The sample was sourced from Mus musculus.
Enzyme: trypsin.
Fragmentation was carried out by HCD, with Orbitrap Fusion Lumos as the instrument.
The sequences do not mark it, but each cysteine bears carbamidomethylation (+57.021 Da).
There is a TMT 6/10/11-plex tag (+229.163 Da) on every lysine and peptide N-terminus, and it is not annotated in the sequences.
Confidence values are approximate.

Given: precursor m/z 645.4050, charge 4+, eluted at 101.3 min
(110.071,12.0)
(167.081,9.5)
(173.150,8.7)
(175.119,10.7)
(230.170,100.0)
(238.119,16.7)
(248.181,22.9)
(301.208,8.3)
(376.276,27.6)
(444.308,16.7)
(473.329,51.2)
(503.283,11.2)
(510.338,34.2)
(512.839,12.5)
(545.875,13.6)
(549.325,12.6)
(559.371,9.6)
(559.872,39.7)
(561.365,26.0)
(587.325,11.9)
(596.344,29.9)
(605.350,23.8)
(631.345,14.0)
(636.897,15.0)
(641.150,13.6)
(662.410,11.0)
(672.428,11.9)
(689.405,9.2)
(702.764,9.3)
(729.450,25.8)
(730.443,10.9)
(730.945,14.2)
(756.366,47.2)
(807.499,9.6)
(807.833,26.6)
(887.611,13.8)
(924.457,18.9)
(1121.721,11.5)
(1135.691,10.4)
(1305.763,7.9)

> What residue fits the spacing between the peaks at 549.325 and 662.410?
Observed difference: 113.085. Matching residue: leucine or isoleucine (L/I). Residue mass: 113.084.

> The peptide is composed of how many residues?
It contains 15 residues.

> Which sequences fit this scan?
{"ATFIKVPQNPHGKPK": 0.99}

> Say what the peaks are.
m/z 376.276: y1
m/z 473.329: y2
m/z 887.611: y4
m/z 444.308: y4 2+
m/z 512.839: y5 2+
m/z 1121.721: y6
m/z 561.365: y6 2+
m/z 730.945: y9 2+
m/z 301.208: b1
m/z 549.325: b3
m/z 662.410: b4
m/z 510.338: b5 2+
m/z 559.872: b6 2+
m/z 672.428: b8 2+
m/z 729.450: b9 2+
m/z 702.764: b13 3+
m/z 641.150: precursor-NH3 4+
m/z 110.071: imm(H)
m/z 230.170: intact tag

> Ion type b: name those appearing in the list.
b1, b3, b4, b5, b6, b8, b9 and b13.